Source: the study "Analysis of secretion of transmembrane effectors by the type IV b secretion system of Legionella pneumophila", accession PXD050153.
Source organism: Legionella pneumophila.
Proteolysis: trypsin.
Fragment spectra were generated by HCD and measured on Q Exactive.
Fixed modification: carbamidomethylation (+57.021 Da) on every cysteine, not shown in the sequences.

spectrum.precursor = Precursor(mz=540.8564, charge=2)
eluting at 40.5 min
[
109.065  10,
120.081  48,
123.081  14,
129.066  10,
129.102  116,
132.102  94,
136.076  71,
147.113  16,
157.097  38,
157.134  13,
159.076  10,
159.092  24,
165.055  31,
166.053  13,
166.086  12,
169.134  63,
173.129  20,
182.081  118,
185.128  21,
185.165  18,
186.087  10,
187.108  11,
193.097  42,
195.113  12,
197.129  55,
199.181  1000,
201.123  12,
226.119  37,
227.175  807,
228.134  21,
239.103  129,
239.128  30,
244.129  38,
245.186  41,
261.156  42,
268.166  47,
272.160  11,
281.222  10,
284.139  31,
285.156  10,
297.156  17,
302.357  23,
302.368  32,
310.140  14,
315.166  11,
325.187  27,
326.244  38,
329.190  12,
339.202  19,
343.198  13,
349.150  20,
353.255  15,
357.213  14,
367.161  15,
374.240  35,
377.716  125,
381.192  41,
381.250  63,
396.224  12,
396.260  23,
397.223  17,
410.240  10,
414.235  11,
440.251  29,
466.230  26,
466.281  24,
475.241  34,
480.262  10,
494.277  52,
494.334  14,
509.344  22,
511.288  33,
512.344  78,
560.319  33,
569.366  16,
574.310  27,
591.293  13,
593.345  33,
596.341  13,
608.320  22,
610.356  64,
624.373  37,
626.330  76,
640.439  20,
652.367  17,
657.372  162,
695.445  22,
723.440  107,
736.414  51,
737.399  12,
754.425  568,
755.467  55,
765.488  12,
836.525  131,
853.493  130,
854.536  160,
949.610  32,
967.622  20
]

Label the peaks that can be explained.
ion	m/z
y(1) +L	132.10
y(2) +L	245.19
y(5) +PVA	512.34
y(6) +K	640.44
y(7) +D	755.47
y(8) +V	854.54
y(9) +L	967.62
b(2) +LL	227.18
b(3) +V	326.24
b(5) +DK	569.37
b(7) +PV	765.49
b(8) +A	836.53
b(9) +L	949.61
b(7)-18(2+)	374.24
a(2)	199.18
internal-AL-28	157.13
internal-PV-28	169.13
internal-AL	185.13
internal-PV	197.13
internal-DK	244.13
internal-PVA	268.17
internal-VDK	343.20
internal-PVAL	381.25
internal-KPVA	396.26
internal-VDKP	440.25

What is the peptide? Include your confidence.
LLVDKPVALL
Probability: 99%
Other candidates: none

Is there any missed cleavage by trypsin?
Missed cleavages: none.

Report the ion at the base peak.
The annotation at m/z 199.181 is a(2), which stands for the first 2 residues (LL), charge 1+, minus CO.

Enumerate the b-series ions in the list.
b2, b3, b5, b7, b8 and b9.

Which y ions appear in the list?
y1, y2, y5, y6, y7, y8 and y9.